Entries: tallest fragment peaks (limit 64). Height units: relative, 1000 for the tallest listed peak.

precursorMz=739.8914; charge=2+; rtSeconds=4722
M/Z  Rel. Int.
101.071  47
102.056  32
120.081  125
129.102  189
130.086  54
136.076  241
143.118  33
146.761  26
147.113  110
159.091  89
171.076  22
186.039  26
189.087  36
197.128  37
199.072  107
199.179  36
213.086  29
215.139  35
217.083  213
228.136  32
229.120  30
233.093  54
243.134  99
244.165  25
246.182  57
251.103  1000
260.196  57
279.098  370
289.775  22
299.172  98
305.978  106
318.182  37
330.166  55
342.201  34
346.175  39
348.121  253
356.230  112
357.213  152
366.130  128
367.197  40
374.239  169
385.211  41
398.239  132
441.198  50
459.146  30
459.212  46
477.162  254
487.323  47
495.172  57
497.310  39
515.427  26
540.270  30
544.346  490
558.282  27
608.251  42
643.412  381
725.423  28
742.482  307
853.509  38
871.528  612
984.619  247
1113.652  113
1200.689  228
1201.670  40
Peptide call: DYSEIEVVGLQVK (very high)
Mods: none; Calculated mass: 1477.7664 Da; Error: +1.2 ppm; Explained intensity: 86%; From protein: Ion-translocating oxidoreductase complex subunit C (rnfC, Q18AZ5); Residues: 220-232; Protein's organism: Clostridioides difficile; Residues the ladder does not order: D1-Y2
Peak annotations:
ion	m/z
y1 +K	147.113
y2 +V	246.182
y3 +Q	374.239
y4 +L	487.323
y5 +G	544.346
y6 +V	643.412
y7 +V	742.482
y8 +E	871.528
y9 +I	984.619
y10 +E	1113.652
y11 +S	1200.689
b2 +DY	279.098
b3 +S	366.130
b4 +E	495.172
b5 +I	608.251
y1-H2O	129.102
y1-NH3	130.086
y3-H2O	356.230
y3-NH3	357.213
y8-H2O	853.509
b3-H2O	348.121
b4-H2O	477.162
a2	251.103
SE-CO internal	189.087
SE-H2O internal	199.072
EI-CO internal	215.139
SE internal	217.083
QV internal	228.136
EV internal	229.120
EI internal	243.134
GLQ internal	299.172
SEI internal	330.166
IEV internal	342.201
EVVG internal	385.211
VGLQ internal	398.239
SEIE internal	459.212
imm. Q	101.071
imm. E	102.056
imm. Y	136.076

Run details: organism=Clostridioides difficile 630. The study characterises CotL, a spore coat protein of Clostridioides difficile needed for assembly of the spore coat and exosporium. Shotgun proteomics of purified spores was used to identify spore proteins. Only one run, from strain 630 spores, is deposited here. Conditions of this sample: strain: 630; material: spores; extract: total spore proteins, urea 8 M. The protein sample was treated with trypsin for digestion. The instrument was Q Exactive HF, and the fragmentation method was HCD.